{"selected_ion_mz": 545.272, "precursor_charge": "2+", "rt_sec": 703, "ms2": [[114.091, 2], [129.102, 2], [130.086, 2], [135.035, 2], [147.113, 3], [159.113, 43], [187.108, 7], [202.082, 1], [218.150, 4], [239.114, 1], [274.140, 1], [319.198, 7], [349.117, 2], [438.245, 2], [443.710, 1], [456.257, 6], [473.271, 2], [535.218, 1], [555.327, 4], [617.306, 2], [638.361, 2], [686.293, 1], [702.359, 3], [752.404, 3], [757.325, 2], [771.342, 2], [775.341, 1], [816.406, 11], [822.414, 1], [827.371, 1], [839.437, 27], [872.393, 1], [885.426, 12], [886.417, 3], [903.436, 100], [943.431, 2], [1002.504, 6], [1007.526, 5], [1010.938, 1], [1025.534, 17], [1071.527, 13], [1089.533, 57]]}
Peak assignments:
147.113	y1
218.150	y2
319.198	y3
456.257	y4
555.327	y5
702.359	y6
816.406	y7
903.436	y8
1002.504	y9
187.108	b2
274.140	b3
535.218	b5
771.342	b7
872.393	b8
943.431	b9
129.102	y1-H2O
130.086	y1-NH3
438.245	y4-H2O
638.361	y6-CH4SO
752.404	y7-CH4SO
839.437	y8-CH4SO
885.426	y8-H2O
886.417	y8-NH3
443.710	y8-NH3++
159.113	a2
1089.533	precursor
202.082	internal SN
239.114	internal HT
349.117	internal SNM[Oxidation]
Best candidate: SVSNM[Oxidation]VHTAK - 99%
Mods: oxidation on M5
Elemental formula: C44H76N14O16S
Matched intensity: 86%
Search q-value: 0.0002
Protein: Rab3 GTPase-activating protein catalytic subunit (RAB3GAP1, Q15042)
Organism: Homo sapiens
Observed mass: 1088.529 Da
Residues the ladder does not order: none

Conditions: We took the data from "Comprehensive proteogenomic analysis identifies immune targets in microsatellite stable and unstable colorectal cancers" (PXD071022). Sample: Homo sapiens. Conditions of this sample: material: primary tumor tissue (colon); clinical group: gastrointestinal stromal tumor; extract: HLA class I peptides (W6/32 immunoprecipitation). The analysis was done without digesting the sample with a protease. Instrument of acquisition: Orbitrap Ascend.